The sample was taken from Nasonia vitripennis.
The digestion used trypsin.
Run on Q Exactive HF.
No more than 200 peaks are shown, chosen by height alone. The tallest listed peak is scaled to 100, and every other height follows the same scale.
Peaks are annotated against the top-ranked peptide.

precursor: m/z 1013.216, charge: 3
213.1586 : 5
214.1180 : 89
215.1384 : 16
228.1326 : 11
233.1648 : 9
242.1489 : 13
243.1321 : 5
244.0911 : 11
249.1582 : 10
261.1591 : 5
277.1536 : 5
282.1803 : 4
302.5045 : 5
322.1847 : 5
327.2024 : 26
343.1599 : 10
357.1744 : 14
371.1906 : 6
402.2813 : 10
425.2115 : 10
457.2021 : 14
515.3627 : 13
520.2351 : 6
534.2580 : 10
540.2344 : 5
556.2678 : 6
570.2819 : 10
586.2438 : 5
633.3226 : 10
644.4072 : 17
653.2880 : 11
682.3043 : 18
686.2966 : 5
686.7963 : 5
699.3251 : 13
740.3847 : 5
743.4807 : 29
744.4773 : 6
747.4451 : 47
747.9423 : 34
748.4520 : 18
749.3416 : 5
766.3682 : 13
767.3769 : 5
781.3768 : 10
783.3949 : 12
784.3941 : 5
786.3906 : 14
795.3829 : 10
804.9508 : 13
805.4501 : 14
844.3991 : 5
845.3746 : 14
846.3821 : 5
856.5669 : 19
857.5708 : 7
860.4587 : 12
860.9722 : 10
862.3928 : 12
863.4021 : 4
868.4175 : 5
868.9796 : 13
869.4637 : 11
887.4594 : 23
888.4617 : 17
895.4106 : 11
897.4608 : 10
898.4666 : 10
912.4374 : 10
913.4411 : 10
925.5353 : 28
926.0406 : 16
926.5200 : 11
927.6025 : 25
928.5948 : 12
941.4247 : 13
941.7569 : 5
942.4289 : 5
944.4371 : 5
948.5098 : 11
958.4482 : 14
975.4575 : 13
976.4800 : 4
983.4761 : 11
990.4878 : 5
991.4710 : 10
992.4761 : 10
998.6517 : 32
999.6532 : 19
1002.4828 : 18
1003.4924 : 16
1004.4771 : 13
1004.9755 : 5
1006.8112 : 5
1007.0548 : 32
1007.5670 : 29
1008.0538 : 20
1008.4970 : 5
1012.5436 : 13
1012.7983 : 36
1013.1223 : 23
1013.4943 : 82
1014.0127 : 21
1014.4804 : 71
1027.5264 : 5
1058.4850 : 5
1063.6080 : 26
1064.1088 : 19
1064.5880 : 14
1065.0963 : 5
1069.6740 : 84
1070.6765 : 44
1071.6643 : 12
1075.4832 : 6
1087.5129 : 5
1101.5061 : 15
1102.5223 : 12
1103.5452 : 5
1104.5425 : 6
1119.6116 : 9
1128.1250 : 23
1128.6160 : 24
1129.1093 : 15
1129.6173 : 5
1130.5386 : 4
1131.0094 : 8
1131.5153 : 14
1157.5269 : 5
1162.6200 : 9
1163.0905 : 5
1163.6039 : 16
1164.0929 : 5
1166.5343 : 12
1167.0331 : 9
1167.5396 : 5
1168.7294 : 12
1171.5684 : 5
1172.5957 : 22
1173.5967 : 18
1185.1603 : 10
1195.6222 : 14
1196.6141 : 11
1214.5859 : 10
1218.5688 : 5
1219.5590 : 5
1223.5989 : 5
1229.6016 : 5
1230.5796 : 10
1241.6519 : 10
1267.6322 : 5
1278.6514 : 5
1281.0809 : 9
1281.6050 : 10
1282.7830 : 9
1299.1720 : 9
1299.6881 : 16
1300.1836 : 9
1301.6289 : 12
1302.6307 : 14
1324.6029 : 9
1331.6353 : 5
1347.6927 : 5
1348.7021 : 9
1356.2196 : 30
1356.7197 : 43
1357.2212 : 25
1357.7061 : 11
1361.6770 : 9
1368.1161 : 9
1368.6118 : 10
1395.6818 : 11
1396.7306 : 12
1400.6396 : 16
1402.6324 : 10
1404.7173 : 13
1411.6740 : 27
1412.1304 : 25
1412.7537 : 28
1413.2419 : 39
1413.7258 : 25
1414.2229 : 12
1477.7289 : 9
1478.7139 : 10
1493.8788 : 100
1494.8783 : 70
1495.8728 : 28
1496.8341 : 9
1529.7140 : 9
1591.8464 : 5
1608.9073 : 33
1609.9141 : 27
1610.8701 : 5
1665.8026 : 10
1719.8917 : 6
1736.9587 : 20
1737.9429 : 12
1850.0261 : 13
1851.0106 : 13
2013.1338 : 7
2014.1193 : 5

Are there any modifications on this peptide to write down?
Nope.

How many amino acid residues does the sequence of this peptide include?
It has 27 residues.

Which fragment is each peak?
213.1586 int VI | 214.1180 b2 | 215.1384 int LE-28 | 228.1326 int IN | 242.1489 int LQ | 243.1321 int LE | 244.0911 int QD | 249.1582 int LY-28 | 277.1536 int LY | 327.2024 b3 | 343.1599 int IND | 357.1744 int NLE | 402.2813 y3 | 425.2115 int PNNV | 457.2021 int INDN | 515.3627 y4 | 520.2351 int YLQD | 556.2678 b5 | 644.4072 y5 | 653.2880 b6-17 | 743.4807 y6 | 744.4773 y6 13C | 747.4451 y14^2 | 747.9423 y14^2 13C | 766.3682 b7-17 | 767.3769 b7-17 13C | 783.3949 b7 | 784.3941 b7 13C | 804.9508 y15^2 | 805.4501 y15^2 13C | 856.5669 y7 | 857.5708 y7 13C | 860.4587 y16-17^2 | 868.9796 y16^2 | 895.4106 b8-17 | 912.4374 b8 | 913.4411 b8 13C | 925.5353 y17^2 | 926.0406 y17^2 13C | 927.6025 y8 | 998.6517 y9 | 999.6532 y9 13C | 1007.0548 y18^2 | 1008.4970 b9-17 | 1063.6080 y19^2 | 1064.1088 y19^2 13C | 1069.6740 y10 | 1070.6765 y10 13C | 1119.6116 y20-17^2 | 1128.1250 y20^2 | 1168.7294 y11 | 1171.5684 b10-17 | 1282.7830 y12 | 1299.1720 y23^2 | 1347.6927 y24-17^2 | 1356.2196 y24^2 | 1356.7197 y24^2 13C | 1357.2212 y24^2 13C2 | 1412.7537 y25^2 | 1493.8788 y14 | 1494.8783 y14 13C | 1495.8728 y14 13C2 | 1591.8464 y15-17 | 1608.9073 y15 | 1609.9141 y15 13C | 1736.9587 y16 | 1850.0261 y17 | 2013.1338 y18

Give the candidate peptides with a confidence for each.
NVINDNLELYLQDPNNVAAAIVEIVKR
Estimated probability: 99%